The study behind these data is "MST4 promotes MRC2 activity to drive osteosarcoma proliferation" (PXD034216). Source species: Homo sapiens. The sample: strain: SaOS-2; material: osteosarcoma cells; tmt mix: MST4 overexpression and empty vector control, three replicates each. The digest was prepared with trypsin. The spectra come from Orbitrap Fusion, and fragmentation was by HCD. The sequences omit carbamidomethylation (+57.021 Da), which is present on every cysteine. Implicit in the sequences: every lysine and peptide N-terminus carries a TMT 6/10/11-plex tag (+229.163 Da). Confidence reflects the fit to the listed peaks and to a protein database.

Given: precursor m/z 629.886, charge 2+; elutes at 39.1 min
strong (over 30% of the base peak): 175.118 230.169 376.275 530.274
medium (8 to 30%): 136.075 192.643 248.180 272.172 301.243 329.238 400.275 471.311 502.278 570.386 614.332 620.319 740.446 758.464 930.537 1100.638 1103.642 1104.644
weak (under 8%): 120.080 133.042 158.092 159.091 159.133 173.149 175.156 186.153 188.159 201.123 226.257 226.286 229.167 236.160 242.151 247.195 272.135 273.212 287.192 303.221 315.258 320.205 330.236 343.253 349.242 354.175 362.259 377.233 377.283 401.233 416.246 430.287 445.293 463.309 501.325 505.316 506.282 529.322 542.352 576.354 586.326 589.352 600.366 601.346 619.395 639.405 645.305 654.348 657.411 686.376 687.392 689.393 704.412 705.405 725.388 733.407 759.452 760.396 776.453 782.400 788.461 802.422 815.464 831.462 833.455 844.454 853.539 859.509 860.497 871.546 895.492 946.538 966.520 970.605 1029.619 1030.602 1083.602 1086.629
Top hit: VAAVSTIVNR, high, 99%
Modifications: only the fixed ones; Formula: C52[13C]4H100N15[15N]O16; Theoretical neutral mass: 1257.7608 Da; Matched intensity: 35%; Source protein: Calcium-independent phospholipase A2-gamma (PNPLA8, Q9NP80); Order not shown by the fragments: none
Matched peaks: 158.09 y1-NH3; 175.12 y1; 230.17 whole tag; 242.15 internal AAV; 272.14 y2-NH3; 301.24 a1; 329.24 b1; 400.28 b2; 471.31 b3; 570.39 b4; 639.41 b5-H2O; 657.41 b5; 689.39 y6; 740.45 b6-H2O; 758.46 b6; 788.46 y7; 853.54 b7-H2O; 859.51 y8; 871.55 b7; 930.54 y9; 970.61 b8